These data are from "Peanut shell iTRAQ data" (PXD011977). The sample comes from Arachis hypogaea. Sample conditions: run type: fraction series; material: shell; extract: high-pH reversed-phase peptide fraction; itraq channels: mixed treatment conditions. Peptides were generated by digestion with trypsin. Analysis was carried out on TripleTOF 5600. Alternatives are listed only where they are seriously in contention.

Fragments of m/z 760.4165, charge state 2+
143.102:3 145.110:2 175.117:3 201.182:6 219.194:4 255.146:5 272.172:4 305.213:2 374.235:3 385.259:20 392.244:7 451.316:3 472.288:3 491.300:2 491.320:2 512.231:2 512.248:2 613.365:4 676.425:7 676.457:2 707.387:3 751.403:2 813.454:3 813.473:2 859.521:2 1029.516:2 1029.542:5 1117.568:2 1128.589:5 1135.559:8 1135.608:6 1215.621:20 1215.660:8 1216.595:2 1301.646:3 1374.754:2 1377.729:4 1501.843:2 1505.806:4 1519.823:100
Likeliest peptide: [iTRAQ8plex]-SVSEAELDLPR [99%]
Molecular formula: C58[13C]7H110N17[15N]O23
Error: -0.8 ppm
Matched intensity: 63%
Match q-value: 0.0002
Precursor neutral mass: 1518.818 Da
Residues whose order the peaks leave open: S3-E4, A5-E6, L7-D8
Fragment matches:
143.102 3 ?
145.110 2 ?
175.117 3 y1
201.182 6 ?
219.194 4 ?
255.146 5 y2-NH3
272.172 4 y2
305.213 2 intact tag
374.235 3 ?
385.259 20 y3
392.244 7 b1
451.316 3 ?
472.288 3 ?
491.300 2 ?
491.320 2 b2
512.231 2 ?
512.248 2 ?
613.365 4 y5
676.425 7 ?
676.457 2 ?
707.387 3 b4
751.403 2 parent-H2O 2+
813.454 3 y7
813.473 2 ?
859.521 2 ?
1029.516 2 y9
1029.542 5 ?
1117.568 2 b8-H2O
1128.589 5 y10
1135.559 8 b8
1135.608 6 ?
1215.621 20 ?
1215.660 8 ?
1216.595 2 ?
1301.646 3 ?
1374.754 2 ?
1377.729 4 ?
1501.843 2 ?
1505.806 4 ?
1519.823 100 parent